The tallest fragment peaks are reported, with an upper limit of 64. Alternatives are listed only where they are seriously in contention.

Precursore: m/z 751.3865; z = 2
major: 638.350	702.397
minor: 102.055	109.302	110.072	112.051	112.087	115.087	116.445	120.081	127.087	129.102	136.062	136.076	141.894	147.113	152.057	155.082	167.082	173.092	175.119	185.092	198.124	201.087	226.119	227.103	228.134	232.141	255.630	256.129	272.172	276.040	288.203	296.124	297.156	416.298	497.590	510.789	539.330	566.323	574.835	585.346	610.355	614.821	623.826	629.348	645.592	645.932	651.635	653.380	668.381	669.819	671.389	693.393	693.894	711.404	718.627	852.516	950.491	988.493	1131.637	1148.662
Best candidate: no confident match

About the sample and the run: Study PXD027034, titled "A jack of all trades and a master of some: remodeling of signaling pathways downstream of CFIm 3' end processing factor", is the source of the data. The sample material stems from Homo sapiens. Conditions of this sample: material: cultured cells (cell line). Recorded on Q Exactive HF.